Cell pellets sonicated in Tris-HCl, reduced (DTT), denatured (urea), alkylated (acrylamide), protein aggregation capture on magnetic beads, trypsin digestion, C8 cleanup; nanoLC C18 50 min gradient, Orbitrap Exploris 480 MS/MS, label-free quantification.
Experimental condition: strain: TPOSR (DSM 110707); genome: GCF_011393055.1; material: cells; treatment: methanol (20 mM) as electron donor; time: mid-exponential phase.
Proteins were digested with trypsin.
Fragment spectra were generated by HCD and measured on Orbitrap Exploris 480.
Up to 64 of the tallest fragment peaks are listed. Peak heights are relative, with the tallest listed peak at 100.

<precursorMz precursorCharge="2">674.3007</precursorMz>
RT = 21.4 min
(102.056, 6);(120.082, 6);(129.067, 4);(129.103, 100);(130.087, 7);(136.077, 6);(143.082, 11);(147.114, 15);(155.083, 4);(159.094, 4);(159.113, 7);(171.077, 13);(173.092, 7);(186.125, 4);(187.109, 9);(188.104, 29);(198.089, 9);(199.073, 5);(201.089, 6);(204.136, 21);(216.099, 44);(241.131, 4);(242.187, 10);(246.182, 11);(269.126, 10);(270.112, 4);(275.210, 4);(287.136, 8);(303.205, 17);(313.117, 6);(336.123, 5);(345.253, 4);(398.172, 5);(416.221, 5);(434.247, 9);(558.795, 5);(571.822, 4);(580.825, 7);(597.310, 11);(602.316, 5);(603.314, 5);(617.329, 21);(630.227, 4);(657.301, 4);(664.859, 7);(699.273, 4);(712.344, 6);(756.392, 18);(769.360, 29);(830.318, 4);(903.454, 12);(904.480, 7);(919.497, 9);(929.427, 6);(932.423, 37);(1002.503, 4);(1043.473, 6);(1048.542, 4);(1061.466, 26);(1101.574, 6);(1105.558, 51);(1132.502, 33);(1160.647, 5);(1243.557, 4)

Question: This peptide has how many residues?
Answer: A total of 12 residues.

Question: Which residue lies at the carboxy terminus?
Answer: Residue: lysine (K).

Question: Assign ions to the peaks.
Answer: 129.10 y1-H2O, 216.10 b2, 932.42 y8, 1132.50 y10, 188.10 a2, 769.36 y7, 1061.47 y9, 204.14 y2, 303.21 y3, 147.11 y1, 597.31 y5, 269.13 b3-H2O, 434.25 y4, 187.11 y2-NH3, 198.09 b2-H2O, 287.14 b3, 130.09 y1-NH3, 173.09 internal TA, 136.08 Y immonium, 712.34 y6, 201.09 internal AE, 102.06 E immonium, 336.12 internal YGD, 398.17 b4-H2O, 199.07 b2-NH3, 270.11 b3-NH3, 155.08 internal TA-H2O, 186.13 y2-H2O

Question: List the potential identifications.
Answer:
  NTAEYGDYMVGK [0.99]

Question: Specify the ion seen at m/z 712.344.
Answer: That's y6 at m/z 712.344, in other words the last 6 residues (DYMVGK), charge 1+.

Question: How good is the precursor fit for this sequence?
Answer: Theoretical m/z = 674.2979, thus error = +4.1 ppm.

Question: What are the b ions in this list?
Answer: b2 and b3.

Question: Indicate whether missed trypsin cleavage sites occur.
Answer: There are none.